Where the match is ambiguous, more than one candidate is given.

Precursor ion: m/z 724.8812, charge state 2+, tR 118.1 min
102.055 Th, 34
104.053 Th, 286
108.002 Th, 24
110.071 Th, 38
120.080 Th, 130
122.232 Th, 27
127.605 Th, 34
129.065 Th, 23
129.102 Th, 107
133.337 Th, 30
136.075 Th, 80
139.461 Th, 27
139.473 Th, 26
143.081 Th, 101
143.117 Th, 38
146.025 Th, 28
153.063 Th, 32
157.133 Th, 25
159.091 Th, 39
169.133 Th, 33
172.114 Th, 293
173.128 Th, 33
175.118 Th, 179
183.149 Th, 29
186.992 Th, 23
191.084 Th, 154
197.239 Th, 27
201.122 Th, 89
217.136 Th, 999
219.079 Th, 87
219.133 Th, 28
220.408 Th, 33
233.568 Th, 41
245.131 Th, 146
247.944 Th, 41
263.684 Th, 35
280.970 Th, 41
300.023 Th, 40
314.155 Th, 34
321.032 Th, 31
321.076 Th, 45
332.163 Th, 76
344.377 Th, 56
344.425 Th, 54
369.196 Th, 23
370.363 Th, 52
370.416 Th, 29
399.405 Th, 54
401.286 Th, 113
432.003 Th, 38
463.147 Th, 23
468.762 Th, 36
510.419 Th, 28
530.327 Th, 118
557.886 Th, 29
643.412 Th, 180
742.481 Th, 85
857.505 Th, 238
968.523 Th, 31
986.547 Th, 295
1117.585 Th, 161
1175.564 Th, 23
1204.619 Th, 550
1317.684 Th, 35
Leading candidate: MLSMEDVLEILR (confident, 99%)
Mods: none
Molecular formula: C62H109N15O20S2
Bond coverage: 9 of 11
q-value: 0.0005
Protein match: Septum site-determining protein MinD (minD, P0AEZ5)
Peaks accounted for: y1 = 175.118; y3 = 401.286; y4 = 530.327; y5 = 643.412; y6 = 742.481; y7 = 857.505; y8 = 986.547; y9 = 1117.585; y10 = 1204.619; b2 = 245.131; b3 = 332.163; b3-H2O = 314.155; a2 = 217.136; int LS-CO = 173.128; int SM-CO = 191.084; int LS = 201.122; int SM = 219.079; int SMED = 463.147; immonium E = 102.055; immonium M = 104.053

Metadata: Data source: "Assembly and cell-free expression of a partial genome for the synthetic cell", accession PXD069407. Sample conditions: material: cell-free expression reaction (PURE system); time: 16 h at 37 °C; extract: tryptic digest. Digestion was done with trypsin. Which instrument? Q Exactive.